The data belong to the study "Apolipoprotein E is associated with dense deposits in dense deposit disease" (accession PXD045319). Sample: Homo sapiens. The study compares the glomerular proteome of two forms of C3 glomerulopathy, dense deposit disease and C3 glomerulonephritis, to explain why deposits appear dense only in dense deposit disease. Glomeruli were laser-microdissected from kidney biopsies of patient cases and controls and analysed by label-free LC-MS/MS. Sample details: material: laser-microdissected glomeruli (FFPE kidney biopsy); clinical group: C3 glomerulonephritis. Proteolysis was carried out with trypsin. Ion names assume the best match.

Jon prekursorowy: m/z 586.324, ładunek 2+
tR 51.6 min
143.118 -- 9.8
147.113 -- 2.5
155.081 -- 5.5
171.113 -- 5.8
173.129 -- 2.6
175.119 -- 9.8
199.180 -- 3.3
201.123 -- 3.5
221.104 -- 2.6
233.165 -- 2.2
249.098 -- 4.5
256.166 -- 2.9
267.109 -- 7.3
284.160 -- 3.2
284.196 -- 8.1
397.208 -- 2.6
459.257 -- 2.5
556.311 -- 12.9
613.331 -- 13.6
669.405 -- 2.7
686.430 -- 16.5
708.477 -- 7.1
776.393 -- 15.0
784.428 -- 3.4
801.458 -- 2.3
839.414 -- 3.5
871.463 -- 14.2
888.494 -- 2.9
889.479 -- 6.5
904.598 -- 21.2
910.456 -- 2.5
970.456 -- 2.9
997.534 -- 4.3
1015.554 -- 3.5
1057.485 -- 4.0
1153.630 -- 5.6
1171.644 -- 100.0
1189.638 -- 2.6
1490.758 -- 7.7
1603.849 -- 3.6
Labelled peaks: 175.119 [y1], 256.166 [a3], 284.160 [b3], 669.405 [y5-NH3], 686.430 [y5], 784.428 [y6-NH3], 801.458 [y6], 871.463 [y7-NH3], 888.494 [y7], 997.534 [b9], 1171.644 [precursor]
Assignment: (ac)-AGLSDLELRR, probability 90%
PTMs: acetylation on the N-terminus; Calculated monoisotopic mass: 1170.6357 Da; Cleavages seen: 4 of 9; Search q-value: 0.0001; Source protein: LEM domain-containing protein 2 (LEMD2, Q8NC56); Location: 2-11; Observed mass: 1170.633 Da